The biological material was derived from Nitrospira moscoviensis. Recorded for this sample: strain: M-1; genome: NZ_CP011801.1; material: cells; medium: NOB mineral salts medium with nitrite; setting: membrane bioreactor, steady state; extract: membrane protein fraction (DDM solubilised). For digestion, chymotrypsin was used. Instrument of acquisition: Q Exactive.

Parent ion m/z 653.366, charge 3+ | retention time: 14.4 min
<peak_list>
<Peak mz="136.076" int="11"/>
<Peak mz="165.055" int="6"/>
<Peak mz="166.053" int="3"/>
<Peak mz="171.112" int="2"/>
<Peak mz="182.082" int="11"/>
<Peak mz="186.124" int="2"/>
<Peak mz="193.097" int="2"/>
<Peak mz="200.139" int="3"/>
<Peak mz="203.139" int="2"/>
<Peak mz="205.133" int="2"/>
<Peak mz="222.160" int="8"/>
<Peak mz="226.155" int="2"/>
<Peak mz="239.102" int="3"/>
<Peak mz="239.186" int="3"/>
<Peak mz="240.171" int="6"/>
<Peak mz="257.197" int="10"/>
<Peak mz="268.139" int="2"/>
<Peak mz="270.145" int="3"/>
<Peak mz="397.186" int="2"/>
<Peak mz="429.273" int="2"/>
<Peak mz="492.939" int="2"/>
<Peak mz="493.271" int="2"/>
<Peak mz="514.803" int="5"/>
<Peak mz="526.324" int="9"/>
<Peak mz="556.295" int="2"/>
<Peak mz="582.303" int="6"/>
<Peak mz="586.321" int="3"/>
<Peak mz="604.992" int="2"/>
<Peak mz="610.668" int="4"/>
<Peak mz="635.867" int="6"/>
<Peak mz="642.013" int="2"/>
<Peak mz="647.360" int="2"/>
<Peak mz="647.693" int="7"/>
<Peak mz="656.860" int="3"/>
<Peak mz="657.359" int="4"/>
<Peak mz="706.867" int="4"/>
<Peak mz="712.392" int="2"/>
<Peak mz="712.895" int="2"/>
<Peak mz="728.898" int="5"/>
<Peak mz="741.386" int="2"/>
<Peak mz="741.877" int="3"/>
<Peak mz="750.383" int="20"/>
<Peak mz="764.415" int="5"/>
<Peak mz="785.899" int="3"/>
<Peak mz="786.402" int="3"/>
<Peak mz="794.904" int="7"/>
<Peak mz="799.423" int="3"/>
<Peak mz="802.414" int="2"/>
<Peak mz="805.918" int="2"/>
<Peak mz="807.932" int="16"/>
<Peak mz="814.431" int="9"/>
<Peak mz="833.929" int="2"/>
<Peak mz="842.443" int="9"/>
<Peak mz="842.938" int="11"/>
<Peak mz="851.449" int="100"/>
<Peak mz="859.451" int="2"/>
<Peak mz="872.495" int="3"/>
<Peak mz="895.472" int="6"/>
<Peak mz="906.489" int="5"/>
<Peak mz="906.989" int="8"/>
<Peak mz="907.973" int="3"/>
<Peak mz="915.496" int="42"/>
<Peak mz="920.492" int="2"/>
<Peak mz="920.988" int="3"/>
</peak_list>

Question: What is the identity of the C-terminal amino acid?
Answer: Residue: leucine or isoleucine (L/I).

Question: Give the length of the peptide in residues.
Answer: Residues: 18.

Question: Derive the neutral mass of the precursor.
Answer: It comes to 1957.076 Da, via (m/z − 1.00728) × 3.

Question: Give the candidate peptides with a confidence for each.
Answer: {"KKSSAGELERAKRQADAL": "99%"}

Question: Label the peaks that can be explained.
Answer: 203.139: y2; 872.495: y8; 514.803: y9^2+; 635.867: y11^2+; 728.898: y13^2+; 764.415: y14^2+; 807.932: y15^2+; 851.449: y16^2+; 915.496: y17^2+; 610.668: y17^3+; 257.197: b2; 799.423: y15-17^2+; 842.443: y16-18^2+; 842.938: y16-17^2+; 906.489: y17-18^2+; 906.989: y17-17^2+; 239.186: b2-18; 240.171: b2-17; 647.360: precursor-18^3+; 647.693: precursor-17^3+; 200.139: internal AK